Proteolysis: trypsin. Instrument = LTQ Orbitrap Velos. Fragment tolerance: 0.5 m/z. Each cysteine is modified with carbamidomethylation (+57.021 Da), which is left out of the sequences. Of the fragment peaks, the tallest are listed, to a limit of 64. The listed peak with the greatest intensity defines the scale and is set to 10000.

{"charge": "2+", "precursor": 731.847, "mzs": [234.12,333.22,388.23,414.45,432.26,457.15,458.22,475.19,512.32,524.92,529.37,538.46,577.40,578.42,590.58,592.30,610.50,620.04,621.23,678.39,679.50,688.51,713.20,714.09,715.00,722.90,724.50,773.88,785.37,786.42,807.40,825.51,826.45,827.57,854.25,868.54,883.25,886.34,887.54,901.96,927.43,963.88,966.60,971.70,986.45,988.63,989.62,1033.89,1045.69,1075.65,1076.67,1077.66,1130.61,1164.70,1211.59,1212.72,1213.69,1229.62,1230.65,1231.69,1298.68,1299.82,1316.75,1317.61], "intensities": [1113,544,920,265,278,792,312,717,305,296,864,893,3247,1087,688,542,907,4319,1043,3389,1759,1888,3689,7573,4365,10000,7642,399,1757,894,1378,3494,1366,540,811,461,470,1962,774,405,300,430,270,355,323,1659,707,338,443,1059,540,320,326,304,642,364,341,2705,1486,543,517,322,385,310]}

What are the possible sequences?
(pyro)-QLYSYM(ox)TPFVSK - confident, 99%

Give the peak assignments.
234.12 y2
333.22 y3
577.40 y5
678.39 y6
825.51 y7
988.63 y8
1075.65 y9
538.46 y9++
620.04 y10++
388.23 b3
475.19 b4
785.37 b6
886.34 b7
1130.61 b9
1229.62 b10
1316.75 b11
807.40 y7-H2O
529.37 y9-H2O++
457.15 b4-H2O
868.54 b7-H2O
1211.59 b10-H2O
1298.68 b11-H2O
722.90 prec-H2O++
578.42 y5 M+1
679.50 y6 M+1
786.42 b6 M+1
826.45 y7 M+1
887.54 b7 M+1
989.62 y8 M+1
1076.67 y9 M+1
1230.65 b10 M+1
1299.82 b11-H2O M+1
1317.61 b11 M+1